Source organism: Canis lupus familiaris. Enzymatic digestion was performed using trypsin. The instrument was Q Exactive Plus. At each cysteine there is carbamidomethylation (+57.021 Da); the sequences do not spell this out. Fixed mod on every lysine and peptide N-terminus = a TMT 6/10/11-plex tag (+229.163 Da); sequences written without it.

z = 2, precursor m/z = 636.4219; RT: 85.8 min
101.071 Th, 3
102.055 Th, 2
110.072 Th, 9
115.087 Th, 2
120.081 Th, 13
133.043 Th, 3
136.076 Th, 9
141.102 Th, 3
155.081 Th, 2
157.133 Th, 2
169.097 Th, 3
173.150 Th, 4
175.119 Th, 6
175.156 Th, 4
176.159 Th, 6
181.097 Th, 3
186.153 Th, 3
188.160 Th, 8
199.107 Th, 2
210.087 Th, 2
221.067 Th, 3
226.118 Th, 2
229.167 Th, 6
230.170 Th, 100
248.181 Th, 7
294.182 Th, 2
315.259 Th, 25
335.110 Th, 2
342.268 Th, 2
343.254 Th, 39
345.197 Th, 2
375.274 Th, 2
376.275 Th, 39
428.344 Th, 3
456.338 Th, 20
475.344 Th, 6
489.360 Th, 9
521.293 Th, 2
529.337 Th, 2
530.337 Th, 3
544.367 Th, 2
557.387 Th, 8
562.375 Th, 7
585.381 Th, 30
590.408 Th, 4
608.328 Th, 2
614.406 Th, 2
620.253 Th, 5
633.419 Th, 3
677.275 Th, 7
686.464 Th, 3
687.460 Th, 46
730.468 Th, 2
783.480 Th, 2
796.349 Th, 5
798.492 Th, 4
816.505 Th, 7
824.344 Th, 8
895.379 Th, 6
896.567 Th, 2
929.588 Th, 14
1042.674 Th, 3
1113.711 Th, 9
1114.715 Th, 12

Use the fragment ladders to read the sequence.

The uncharged mass of the precursor at m/z 636.4219 (2+) is 1270.829 Da.

y ladder as read from the C-terminus, with water plus a proton (19.018) as the base:
y1 376.275: +357.257 = K(+229.16)
y2 489.360: +113.085 = L/I
y3 590.408: +101.048 = T
y4 687.460: +97.052 = P
y5 816.505: +129.045 = E
y6 929.588: +113.083 = L/I
Taking the last y ion from MH+ leaves 342.25 = L/I with the terminal +229.16

b ions read from the N-terminal end; the starting point is a proton (1.007):
b1 343.254: +342.247 = L/I with the terminal +229.16
b2 456.338: +113.084 = L/I
b3 585.381: +129.043 = E
b5 783.480: +198.099 = a gap that may be P + T (this step gives no order)
b6 896.567: +113.087 = L/I
Final b -> MH+ less water: 357.26 = K(+229.16)

The match is ILEPTLK (calculated mass 1270.827 Da). Telling L from I takes more than these masses.

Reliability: confident, 99%
Marked peaks:
- imm E, 102.055
- int(PT-H2O), 181.097
- int(PT), 199.107
- tag ion, 230.170
- a1, 315.259
- b1, 343.254
- y1, 376.275
- a2, 428.344
- b2, 456.338
- y2, 489.360
- a3, 557.387
- b3, 585.381
- y3, 590.408
- y4, 687.460
- b5, 783.480
- y5-H2O, 798.492
- y5, 816.505
- b6, 896.567
- y6, 929.588
Another precursor seems to contribute: CDDGFAIDGPASVK [z=3] - y2 475.344, y3 562.375, b3 620.253, b4 677.275, y5 730.468, b5 824.344, b6 895.379